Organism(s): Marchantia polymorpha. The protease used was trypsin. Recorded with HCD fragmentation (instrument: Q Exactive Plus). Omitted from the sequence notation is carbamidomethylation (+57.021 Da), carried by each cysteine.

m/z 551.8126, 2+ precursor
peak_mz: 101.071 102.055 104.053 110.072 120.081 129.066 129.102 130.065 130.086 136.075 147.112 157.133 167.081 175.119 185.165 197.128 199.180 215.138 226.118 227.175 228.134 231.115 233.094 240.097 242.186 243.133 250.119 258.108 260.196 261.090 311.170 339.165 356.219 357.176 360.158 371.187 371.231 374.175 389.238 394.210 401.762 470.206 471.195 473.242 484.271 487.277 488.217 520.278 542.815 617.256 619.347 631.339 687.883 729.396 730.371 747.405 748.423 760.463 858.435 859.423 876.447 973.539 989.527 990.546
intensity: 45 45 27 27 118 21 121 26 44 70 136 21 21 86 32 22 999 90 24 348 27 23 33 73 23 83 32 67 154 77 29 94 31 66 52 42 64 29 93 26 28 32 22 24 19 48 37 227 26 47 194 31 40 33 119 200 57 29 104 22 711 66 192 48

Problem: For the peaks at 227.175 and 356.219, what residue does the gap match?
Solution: The gap amounts to 129.044; the matching residue is glutamate (E) at residue mass 129.043.

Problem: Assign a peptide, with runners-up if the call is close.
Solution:
1) LLEQVMELK | firm, 99%

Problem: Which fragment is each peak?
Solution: 101.071 immonium Q; 102.055 immonium E; 104.053 immonium M; 129.102 y1-H2O; 130.086 y1-NH3; 147.112 y1; 199.180 a2; 215.138 internal LE-CO; 227.175 b2; 228.134 internal QV; 231.115 internal VM; 233.094 internal ME-CO; 240.097 internal EQ-H2O; 242.186 y2-H2O; 243.133 internal LE; 258.108 internal EQ; 260.196 y2; 261.090 internal ME; 339.165 internal EQV-H2O; 356.219 b3; 357.176 internal EQV; 360.158 internal VME; 371.231 y3-H2O; 374.175 internal MEL; 389.238 y3; 473.242 internal VMEL; 484.271 b4; 488.217 internal EQVM; 520.278 y4; 619.347 y5; 729.396 y6-H2O; 730.371 y6-NH3; 747.405 y6; 858.435 y7-H2O; 859.423 y7-NH3; 876.447 y7; 989.527 y8

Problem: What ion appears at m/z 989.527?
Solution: The ion y8 accounts for m/z 989.527: the last 8 residues (LEQVMELK), charge 1+.